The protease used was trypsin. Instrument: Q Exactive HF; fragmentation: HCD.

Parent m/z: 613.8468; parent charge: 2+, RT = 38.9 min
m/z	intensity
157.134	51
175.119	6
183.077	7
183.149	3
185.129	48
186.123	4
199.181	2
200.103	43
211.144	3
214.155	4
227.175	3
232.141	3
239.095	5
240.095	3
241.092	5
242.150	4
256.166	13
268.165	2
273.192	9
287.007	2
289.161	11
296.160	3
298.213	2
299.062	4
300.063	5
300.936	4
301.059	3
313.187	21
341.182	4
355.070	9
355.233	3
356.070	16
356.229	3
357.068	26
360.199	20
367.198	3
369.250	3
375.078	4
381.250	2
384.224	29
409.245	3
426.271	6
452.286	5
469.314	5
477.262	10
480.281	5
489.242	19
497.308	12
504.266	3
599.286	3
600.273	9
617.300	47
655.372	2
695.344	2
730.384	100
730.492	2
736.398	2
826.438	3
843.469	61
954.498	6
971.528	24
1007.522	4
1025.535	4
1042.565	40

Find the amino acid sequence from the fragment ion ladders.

Neutral precursor mass: 1225.679 Da, from m/z 613.8468 at charge 2+.

The y-ion series, read from the C-terminus, with a start of 19.018 (water plus a proton):
y1 175.119: +156.101 = R
y2 232.141: +57.022 = G
y3 289.161: +57.020 = G
y4 360.199: +71.038 = A
y5 489.242: +129.043 = E
y6 617.300: +128.058 = Q
y7 730.384: +113.084 = L/I
y8 843.469: +113.085 = L/I
y9 971.528: +128.059 = Q
y10 1042.565: +71.037 = A
Gap from the last y ion to MH+: 184.12 = a gap that could be A + L/I

b ions: N-terminus first, starting mass one proton (1.007):
b2 185.129: +184.122 = a gap that could be A + L/I
b3 256.166: +71.037 = A
b4 384.224: +128.058 = Q
b5 497.308: +113.084 = L/I

Combined: (184.122 Da)AQLLQEAGGR. These steps give only the mass of each gap. L is written for L/I.

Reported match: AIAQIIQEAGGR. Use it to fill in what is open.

AI accounts for the 184.122 gap (calc. 184.121).
Calculated mass 1225.678 Da; observed 1225.679 Da.

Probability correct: 99%
Identified fragments:
- a2, 157.13
- y1, 175.12
- b2, 185.13
- internal-II-CO, 199.18
- internal-AQ, 200.10
- internal-QI-CO, 214.16
- internal-II, 227.18
- y2, 232.14
- internal-QI, 242.15
- b3, 256.17
- y3, 289.16
- internal-IAQ, 313.19
- internal-QII, 355.23
- a4, 356.23
- y4, 360.20
- b4-NH3, 367.20
- b4, 384.22
- internal-IAQI, 426.27
- a5, 469.31
- y9-H2O 2+, 477.26
- b5-NH3, 480.28
- y5, 489.24
- b5, 497.31
- y6-H2O, 599.29
- y6-NH3, 600.27
- y6, 617.30
- y7, 730.38
- y8-NH3, 826.44
- y8, 843.47
- y9-NH3, 954.50
- y9, 971.53
- y10-NH3, 1025.54
- y10, 1042.57